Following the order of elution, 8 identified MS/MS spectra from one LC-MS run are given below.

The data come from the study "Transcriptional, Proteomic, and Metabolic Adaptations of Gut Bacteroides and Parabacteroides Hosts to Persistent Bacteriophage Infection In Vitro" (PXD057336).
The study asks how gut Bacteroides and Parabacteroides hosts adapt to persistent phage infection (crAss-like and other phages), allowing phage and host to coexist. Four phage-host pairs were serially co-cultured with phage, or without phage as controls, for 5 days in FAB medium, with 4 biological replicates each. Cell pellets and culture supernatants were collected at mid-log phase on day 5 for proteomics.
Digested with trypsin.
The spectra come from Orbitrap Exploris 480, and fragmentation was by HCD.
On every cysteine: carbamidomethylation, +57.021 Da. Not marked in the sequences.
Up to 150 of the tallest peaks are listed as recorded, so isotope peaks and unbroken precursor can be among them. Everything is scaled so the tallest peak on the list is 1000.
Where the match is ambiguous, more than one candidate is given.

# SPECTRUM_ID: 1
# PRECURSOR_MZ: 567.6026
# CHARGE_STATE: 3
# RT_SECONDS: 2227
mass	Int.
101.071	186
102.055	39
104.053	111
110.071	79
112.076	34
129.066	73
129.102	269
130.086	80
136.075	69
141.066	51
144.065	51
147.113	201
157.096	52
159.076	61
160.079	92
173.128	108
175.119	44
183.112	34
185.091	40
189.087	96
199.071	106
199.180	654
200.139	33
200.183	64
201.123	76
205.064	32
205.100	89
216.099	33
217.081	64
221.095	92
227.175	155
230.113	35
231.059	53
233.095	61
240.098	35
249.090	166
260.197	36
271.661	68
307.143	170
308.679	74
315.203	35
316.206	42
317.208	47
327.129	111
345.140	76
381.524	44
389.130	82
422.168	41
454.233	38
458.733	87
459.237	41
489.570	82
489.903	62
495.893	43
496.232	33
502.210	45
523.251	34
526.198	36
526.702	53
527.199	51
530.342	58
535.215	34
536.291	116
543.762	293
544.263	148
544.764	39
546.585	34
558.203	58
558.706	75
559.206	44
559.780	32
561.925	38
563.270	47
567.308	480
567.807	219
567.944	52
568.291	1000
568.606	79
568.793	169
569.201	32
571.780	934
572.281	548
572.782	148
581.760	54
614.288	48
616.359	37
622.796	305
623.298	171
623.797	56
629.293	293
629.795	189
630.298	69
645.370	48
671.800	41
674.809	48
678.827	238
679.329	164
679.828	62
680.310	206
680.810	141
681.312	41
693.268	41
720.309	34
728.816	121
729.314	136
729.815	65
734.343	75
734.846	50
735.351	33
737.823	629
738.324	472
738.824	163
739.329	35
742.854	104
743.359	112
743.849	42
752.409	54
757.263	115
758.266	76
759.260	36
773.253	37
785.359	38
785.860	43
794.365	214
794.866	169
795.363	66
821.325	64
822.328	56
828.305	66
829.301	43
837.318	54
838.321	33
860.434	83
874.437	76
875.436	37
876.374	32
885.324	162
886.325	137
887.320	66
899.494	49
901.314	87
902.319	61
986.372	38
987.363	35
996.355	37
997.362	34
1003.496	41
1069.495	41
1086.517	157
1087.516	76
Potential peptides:
1. DTQVDPEGAGDTRSPR, probability 0.90
Fragment annotation: [(101.071, "immonium Q"), (102.055, "immonium E"), (175.119, "y1"), (189.087, "a2"), (199.071, "b2-H2O"), (217.081, "b2"), (308.679, "y5^2"), (327.129, "b3-H2O"), (345.140, "b3"), (458.733, "y9^2"), (459.237, "y9^2+i"), (523.251, "y10^2"), (561.925, "prec-NH3^3"), (563.270, "y11-NH3^2"), (571.780, "y11^2"), (572.281, "y11^2+i"), (572.782, "y11^2+2i"), (616.359, "y5"), (629.293, "y12^2"), (629.795, "y12^2+i"), (630.298, "y12^2+2i"), (671.800, "b13^2"), (678.827, "y13^2"), (679.329, "y13^2+i"), (679.828, "y13^2+2i"), (734.343, "y14-NH3^2"), (734.846, "y14-NH3^2+i"), (735.351, "y14-NH3^2+2i"), (742.854, "y14^2"), (743.359, "y14^2+i")]
Probable co-eluting peptide: M(+15.99)TGAGMM(+15.99)DCK, 2+, precursor 567.21. Ions: y1 147.113, b2 249.090, y2 307.143, y3 422.168, y4 569.201, y6 757.263, y7 828.305, y8 885.324, y9 986.372

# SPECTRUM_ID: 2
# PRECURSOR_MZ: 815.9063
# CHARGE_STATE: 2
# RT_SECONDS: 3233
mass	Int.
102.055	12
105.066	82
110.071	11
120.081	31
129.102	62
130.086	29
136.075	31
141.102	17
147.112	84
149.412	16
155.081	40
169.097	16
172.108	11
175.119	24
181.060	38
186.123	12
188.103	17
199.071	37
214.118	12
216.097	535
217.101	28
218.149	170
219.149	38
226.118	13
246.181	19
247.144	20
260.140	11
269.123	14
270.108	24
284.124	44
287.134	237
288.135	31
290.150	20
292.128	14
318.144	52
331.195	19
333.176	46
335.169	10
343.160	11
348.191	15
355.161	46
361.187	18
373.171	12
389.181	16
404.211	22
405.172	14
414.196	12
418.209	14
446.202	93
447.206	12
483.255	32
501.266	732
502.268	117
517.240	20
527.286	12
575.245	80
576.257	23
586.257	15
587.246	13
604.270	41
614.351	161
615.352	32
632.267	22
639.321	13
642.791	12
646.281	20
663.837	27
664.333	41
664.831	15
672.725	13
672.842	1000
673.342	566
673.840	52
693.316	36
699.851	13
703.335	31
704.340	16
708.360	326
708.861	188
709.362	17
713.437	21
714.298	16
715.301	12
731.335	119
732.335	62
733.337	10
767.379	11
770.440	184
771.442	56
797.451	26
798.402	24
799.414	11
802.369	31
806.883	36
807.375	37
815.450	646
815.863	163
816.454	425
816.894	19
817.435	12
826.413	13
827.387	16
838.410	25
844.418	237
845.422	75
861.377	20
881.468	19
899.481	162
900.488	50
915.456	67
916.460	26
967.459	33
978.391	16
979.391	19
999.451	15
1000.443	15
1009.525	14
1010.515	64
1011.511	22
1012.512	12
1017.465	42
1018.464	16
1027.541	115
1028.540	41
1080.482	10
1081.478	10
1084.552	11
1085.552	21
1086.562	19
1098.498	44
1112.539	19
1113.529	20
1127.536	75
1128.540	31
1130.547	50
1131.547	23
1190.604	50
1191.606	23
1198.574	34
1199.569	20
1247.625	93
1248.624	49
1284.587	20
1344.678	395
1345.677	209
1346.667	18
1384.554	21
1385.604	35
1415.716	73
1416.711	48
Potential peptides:
1. SQAPGYQEGVIPADAK, probability 0.99
Fragment annotation: [(102.055, "immonium E"), (129.102, "y1-H2O"), (130.086, "y1-NH3"), (136.075, "immonium Y"), (141.102, "AP-CO internal"), (147.112, "y1"), (155.081, "PG internal"), (169.097, "AP internal"), (188.103, "a2"), (199.071, "b2-NH3"), (216.097, "b2"), (217.101, "b2+i"), (218.149, "y2"), (226.118, "APG internal"), (269.123, "b3-H2O"), (270.108, "b3-NH3"), (284.124, "PAD internal"), (287.134, "b3"), (288.135, "b3+i"), (292.128, "YQ internal"), (318.144, "PGY internal"), (333.176, "y3"), (355.161, "PADA internal"), (389.181, "APGY internal"), (404.211, "y4"), (414.196, "QEGV internal"), (446.202, "PGYQ internal"), (447.206, "PGYQ internal+i"), (483.255, "y5-H2O"), (501.266, "y5"), (502.268, "y5+i"), (575.245, "PGYQE internal"), (586.257, "b6-H2O"), (587.246, "b6-NH3"), (604.270, "b6"), (614.351, "y6"), (615.352, "y6+i"), (632.267, "PGYQEG internal"), (663.837, "y13-H2O^2"), (664.333, "y13-NH3^2"), (664.831, "y13-NH3^2+i"), (672.842, "y13^2"), (673.342, "y13^2+i"), (673.840, "y13^2+2i"), (699.851, "y14-NH3^2"), (708.360, "y14^2"), (708.861, "y14^2+i"), (709.362, "y14^2+2i"), (770.440, "y8"), (771.442, "y8+i"), (861.377, "b8"), (881.468, "y9-H2O"), (899.481, "y9"), (900.488, "y9+i"), (999.451, "b10-H2O"), (1000.443, "b10-NH3"), (1009.525, "y10-H2O"), (1010.515, "y10-NH3"), (1011.511, "y10-NH3+i"), (1012.512, "y10-NH3+2i"), (1017.465, "b10"), (1018.464, "b10+i"), (1027.541, "y10"), (1028.540, "y10+i"), (1112.539, "b11-H2O"), (1113.529, "b11-NH3"), (1130.547, "b11"), (1131.547, "b11+i"), (1190.604, "y11"), (1191.606, "y11+i"), (1247.625, "y12"), (1248.624, "y12+i"), (1344.678, "y13"), (1345.677, "y13+i"), (1415.716, "y14"), (1416.711, "y14+i")]

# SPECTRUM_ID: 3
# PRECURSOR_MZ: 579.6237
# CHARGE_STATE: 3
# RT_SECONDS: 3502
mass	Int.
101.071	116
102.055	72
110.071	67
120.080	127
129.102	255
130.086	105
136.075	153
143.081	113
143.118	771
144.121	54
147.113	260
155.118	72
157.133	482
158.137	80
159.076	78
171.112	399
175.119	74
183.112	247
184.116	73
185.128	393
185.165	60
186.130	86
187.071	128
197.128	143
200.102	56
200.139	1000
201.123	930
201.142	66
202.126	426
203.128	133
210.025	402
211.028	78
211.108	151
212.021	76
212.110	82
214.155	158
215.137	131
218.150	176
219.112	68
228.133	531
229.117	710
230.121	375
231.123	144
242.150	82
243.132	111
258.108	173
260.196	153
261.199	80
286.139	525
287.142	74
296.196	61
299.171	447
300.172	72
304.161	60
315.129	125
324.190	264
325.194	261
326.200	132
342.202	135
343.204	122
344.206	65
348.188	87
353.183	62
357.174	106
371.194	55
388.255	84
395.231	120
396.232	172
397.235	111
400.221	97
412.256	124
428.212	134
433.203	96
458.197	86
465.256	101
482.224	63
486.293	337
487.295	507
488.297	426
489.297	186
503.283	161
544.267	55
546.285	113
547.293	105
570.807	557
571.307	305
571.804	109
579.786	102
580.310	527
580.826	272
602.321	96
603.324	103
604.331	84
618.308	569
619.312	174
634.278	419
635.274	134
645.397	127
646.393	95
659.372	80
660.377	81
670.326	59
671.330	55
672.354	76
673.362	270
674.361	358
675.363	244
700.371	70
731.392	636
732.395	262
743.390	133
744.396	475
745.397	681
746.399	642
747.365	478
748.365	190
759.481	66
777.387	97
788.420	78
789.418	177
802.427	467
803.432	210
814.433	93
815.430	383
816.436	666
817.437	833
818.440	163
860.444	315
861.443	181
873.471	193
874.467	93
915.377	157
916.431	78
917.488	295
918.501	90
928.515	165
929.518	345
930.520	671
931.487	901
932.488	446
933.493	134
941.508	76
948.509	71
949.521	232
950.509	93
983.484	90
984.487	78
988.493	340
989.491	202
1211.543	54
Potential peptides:
1. ALVEGHFPDAGVNPDAK, probability 0.90
Fragment annotation: [(102.055, "immonium E"), (110.071, "immonium H"), (120.080, "immonium F"), (129.102, "y1-H2O"), (130.086, "y1-NH3"), (147.113, "y1"), (157.133, "a2"), (158.137, "a2+i"), (185.128, "b2"), (186.130, "b2+i"), (200.139, "y2-H2O"), (201.123, "y2-NH3"), (201.142, "y2-H2O+i"), (218.150, "y2"), (304.161, "b6^2"), (395.231, "b4-H2O"), (544.267, "y5"), (700.371, "y7"), (983.484, "y10"), (984.487, "y10+i")]
Probable co-eluting peptide: EVLAAADPELK, 2+, precursor 578.32. Ions: b2 229.117, y2 260.196, b3 342.202, y4 486.293, y6 672.354, y7 743.390, y8 814.433

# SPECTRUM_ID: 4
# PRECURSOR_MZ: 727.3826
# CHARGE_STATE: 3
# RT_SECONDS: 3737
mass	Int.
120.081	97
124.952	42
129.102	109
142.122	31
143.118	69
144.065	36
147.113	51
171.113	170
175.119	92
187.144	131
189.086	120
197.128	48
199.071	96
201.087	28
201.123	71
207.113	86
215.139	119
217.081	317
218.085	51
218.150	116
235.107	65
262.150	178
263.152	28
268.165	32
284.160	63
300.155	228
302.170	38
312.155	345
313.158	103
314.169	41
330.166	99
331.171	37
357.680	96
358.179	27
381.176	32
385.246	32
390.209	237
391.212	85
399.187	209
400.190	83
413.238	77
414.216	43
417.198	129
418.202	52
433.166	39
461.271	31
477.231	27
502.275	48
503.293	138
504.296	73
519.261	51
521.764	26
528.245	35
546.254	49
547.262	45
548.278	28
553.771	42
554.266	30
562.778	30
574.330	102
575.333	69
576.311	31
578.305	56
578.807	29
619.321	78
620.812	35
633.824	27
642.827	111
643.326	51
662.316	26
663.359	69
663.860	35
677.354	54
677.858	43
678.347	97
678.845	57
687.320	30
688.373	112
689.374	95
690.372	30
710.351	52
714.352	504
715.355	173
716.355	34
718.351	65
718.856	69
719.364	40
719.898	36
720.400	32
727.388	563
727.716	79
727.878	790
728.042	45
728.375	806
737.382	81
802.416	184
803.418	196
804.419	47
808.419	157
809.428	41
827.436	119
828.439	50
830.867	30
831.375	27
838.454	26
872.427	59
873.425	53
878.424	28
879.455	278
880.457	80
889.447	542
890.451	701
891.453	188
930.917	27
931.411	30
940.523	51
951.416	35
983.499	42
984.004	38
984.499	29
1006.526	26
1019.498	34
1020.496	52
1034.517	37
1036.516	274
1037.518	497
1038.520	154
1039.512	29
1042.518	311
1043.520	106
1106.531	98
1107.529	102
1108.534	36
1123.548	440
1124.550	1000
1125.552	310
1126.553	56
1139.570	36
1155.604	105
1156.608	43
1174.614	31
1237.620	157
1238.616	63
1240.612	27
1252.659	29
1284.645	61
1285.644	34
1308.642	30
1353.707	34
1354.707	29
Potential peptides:
1. ITADKEGYKSFIIPDNVGGR, probability 0.90
Fragment annotation: [(120.081, "immonium F"), (175.119, "y1"), (187.144, "a2"), (197.128, "b2-H2O"), (215.139, "b2"), (268.165, "b3-H2O"), (357.680, "y7^2"), (358.179, "y7^2+i"), (414.216, "y8^2"), (502.275, "y5"), (620.812, "b11^2"), (677.354, "b12^2"), (677.858, "b12^2+i"), (714.352, "y7"), (715.355, "y7+i"), (716.355, "y7+2i"), (827.436, "y8"), (828.439, "y8+i"), (878.424, "b8"), (940.523, "y9"), (983.499, "y18^2"), (984.004, "y18^2+i"), (984.499, "y18^2+2i"), (1006.526, "b9"), (1174.614, "y11"), (1240.612, "b11"), (1353.707, "b12"), (1354.707, "b12+i")]
Probable co-eluting peptide: VAELYAAFEKDAK, 2+, precursor 727.88. Ions: y1 147.113, b2 171.113, y2 218.150, b3 300.155, b4 413.238, y4 461.271, y6 737.382, y7 808.419, y8 879.455, y9 1042.518, y10 1155.604, y11 1284.645, b12 1308.642

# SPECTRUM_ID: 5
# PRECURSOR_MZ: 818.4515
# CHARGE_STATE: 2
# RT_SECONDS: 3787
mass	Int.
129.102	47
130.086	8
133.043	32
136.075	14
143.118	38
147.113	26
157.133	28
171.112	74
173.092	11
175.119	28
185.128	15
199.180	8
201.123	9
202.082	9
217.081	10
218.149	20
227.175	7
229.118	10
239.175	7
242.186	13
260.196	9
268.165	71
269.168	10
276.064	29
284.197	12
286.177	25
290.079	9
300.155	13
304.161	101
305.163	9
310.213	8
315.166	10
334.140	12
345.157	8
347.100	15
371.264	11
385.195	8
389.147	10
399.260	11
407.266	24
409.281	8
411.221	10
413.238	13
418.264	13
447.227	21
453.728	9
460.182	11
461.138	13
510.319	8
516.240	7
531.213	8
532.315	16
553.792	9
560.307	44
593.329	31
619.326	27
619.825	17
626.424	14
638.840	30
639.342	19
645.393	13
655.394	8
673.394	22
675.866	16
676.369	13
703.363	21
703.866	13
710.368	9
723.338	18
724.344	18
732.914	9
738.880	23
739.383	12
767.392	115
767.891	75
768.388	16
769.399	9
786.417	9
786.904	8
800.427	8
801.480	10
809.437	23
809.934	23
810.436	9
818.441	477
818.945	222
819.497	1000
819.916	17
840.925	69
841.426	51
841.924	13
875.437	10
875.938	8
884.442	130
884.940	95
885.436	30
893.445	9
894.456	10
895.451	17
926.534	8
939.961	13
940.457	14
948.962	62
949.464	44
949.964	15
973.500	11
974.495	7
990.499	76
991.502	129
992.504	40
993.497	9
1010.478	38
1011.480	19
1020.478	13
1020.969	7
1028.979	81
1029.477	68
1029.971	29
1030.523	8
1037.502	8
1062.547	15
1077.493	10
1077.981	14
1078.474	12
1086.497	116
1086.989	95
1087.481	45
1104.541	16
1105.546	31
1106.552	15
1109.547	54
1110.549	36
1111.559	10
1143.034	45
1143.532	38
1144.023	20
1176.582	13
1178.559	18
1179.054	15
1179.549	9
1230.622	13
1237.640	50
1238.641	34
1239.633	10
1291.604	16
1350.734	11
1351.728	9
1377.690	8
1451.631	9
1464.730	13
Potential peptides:
1. ATLIKVDNAYESLAK, probability 0.99
Fragment annotation: [(129.102, "y1-H2O"), (130.086, "y1-NH3"), (136.075, "immonium Y"), (147.113, "y1"), (173.092, "b2"), (201.123, "y2-NH3"), (218.149, "y2"), (268.165, "b3-H2O"), (269.168, "b3-H2O+i"), (286.177, "b3"), (371.264, "a4"), (399.260, "b4"), (418.264, "y4"), (619.326, "y11^2"), (619.825, "y11^2+i"), (626.424, "b6"), (675.866, "y12^2"), (676.369, "y12^2+i"), (710.368, "y6"), (895.451, "y8"), (926.534, "b9"), (1010.478, "y9"), (1011.480, "y9+i"), (1109.547, "y10"), (1110.549, "y10+i"), (1111.559, "y10+2i"), (1237.640, "y11"), (1238.641, "y11+i"), (1350.734, "y12"), (1351.728, "y12+i")]
Probable co-eluting peptide: AICDANPGLSAENFR, 2+, precursor 817.88. Ions: y1 175.119, b2 185.128, b3 345.157, y6 723.338, y8 893.445, y9 990.499, y10 1104.541

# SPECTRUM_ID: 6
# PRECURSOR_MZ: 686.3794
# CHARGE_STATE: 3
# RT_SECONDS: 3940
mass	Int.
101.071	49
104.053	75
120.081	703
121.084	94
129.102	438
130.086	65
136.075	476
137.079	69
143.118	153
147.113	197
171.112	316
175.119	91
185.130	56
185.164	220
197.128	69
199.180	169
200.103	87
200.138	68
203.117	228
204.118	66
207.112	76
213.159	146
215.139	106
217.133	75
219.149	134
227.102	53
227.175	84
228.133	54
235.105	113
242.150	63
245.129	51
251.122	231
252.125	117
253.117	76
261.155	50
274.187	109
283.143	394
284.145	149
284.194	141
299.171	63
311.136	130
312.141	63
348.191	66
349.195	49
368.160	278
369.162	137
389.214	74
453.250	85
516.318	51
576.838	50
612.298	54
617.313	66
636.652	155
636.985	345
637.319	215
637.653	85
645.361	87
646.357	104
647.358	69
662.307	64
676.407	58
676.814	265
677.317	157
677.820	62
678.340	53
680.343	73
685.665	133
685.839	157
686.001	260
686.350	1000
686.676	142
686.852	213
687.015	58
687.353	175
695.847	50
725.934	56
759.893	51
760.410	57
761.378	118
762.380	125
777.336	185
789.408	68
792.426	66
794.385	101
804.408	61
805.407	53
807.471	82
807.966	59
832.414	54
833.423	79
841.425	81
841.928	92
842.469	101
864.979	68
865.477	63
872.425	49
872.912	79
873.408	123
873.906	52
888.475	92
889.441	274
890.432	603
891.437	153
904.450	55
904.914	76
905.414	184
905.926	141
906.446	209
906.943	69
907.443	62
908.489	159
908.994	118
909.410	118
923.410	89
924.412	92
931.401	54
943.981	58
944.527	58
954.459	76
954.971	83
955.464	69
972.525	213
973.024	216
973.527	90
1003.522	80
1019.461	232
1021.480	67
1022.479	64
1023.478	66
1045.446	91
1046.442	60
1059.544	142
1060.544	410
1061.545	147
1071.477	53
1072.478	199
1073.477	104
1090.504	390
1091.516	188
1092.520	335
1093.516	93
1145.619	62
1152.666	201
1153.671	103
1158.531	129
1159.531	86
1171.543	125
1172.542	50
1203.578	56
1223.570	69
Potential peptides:
1. LGASDYVAKPVNPDELLKK, probability 0.90
Fragment annotation: [(129.102, "y1-H2O"), (130.086, "y1-NH3"), (136.075, "immonium Y"), (137.079, "immonium Y+i"), (143.118, "a2"), (147.113, "y1"), (171.112, "b2"), (242.150, "b3"), (576.838, "y10^2"), (676.407, "y12^2"), (725.934, "y13^2"), (807.471, "y14^2"), (807.966, "y14^2+i"), (864.979, "y15^2"), (865.477, "y15^2+i"), (908.489, "y16^2"), (908.994, "y16^2+i"), (972.525, "y18^2"), (973.024, "y18^2+i"), (973.527, "y18^2+2i"), (1152.666, "y10"), (1153.671, "y10+i")]
Probable co-eluting peptide: FYGLGADGTVGANK, 2+, precursor 685.34. Ions: y2 261.155, b2 311.136, b3 368.160, y4 389.214, y8 761.378, y9 832.414, y10 889.441, y12 1059.544, b13 1223.570

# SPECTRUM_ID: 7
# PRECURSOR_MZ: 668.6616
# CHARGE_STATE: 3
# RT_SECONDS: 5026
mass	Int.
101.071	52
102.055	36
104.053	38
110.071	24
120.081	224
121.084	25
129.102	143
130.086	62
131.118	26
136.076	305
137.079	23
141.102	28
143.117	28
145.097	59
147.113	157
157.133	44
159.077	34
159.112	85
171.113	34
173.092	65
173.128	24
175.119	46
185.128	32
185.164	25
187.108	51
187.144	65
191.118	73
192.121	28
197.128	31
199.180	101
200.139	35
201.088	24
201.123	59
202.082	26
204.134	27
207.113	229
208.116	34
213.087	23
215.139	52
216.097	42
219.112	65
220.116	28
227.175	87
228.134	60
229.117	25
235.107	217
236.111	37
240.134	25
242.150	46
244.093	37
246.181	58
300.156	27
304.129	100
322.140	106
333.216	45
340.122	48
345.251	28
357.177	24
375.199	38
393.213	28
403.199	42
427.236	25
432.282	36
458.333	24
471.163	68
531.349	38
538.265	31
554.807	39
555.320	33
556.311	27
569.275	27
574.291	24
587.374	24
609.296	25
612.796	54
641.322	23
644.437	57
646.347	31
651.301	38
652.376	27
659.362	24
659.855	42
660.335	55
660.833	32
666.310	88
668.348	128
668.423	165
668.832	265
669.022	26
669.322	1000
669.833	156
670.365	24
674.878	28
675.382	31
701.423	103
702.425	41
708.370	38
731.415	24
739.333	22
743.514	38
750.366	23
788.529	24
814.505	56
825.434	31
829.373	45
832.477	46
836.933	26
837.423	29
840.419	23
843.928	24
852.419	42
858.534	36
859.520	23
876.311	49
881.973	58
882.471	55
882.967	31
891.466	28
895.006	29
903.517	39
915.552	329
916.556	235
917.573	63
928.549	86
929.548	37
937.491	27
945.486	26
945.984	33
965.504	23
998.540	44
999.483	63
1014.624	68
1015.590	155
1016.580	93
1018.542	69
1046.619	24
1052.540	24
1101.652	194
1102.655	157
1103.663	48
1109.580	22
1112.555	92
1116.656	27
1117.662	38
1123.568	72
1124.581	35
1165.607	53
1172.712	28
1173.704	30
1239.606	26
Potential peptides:
1. EGGNMASDNLSNLNELVVK, probability 0.99
Fragment annotation: [(102.055, "a1"), (104.053, "immonium M"), (129.102, "y1-H2O"), (130.086, "y1-NH3"), (147.113, "y1"), (159.077, "a2"), (173.128, "y3^2"), (216.097, "a3"), (244.093, "b3"), (246.181, "y2"), (340.122, "b4-H2O"), (345.251, "y3"), (458.333, "y4"), (471.163, "b5-H2O"), (587.374, "y5"), (670.365, "y12-H2O^2"), (701.423, "y6"), (702.425, "y6+i"), (814.505, "y7"), (876.311, "b9"), (928.549, "y8"), (929.548, "y8+i"), (998.540, "y9-NH3"), (1015.590, "y9")]

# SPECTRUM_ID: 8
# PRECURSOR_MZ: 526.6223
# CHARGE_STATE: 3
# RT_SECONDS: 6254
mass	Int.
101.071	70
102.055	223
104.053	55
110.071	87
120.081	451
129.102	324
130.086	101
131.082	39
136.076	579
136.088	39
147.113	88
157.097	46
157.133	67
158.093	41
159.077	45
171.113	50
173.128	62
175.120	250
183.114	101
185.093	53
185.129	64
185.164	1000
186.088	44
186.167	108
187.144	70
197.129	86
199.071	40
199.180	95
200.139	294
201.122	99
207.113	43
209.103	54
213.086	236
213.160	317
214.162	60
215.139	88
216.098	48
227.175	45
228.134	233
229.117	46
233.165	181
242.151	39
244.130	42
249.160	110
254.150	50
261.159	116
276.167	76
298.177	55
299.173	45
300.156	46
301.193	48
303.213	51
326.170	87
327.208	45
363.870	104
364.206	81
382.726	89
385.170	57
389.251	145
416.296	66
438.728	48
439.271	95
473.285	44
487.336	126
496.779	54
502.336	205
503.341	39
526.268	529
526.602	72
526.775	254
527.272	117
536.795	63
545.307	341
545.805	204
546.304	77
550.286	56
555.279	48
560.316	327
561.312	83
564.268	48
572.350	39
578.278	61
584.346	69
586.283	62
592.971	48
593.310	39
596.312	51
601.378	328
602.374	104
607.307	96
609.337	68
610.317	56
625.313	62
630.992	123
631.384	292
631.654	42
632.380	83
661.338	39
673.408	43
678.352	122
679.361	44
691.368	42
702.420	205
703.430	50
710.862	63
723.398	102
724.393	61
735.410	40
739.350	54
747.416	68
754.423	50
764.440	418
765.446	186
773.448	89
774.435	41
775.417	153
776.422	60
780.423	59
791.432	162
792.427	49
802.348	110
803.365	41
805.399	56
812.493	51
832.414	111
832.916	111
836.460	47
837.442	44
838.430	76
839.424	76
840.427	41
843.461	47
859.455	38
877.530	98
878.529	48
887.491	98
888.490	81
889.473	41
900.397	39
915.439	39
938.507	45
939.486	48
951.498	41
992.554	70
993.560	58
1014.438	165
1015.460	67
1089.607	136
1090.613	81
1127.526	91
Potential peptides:
1. FSETLLNAAELITR, probability 0.99
Fragment annotation: [(102.055, "immonium E"), (120.081, "immonium F"), (158.093, "y1-NH3"), (175.120, "y1"), (207.113, "a2"), (276.167, "y2"), (389.251, "y3"), (502.336, "y4"), (503.341, "y4+i"), (550.286, "a5"), (578.278, "b5"), (631.384, "y5"), (691.368, "b6"), (702.420, "y6"), (703.430, "y6+i"), (773.448, "y7"), (805.399, "b7"), (887.491, "y8"), (888.490, "y8+i")]
Probable co-eluting peptide: VINLDKDSEPDIYNAIKR, 4+, precursor 526.53. Ions: b2 213.160, y2 303.213, y3 416.296, y4 487.336, y5 601.378, y6 764.440, y7 877.530, y8 992.554, y9 1089.607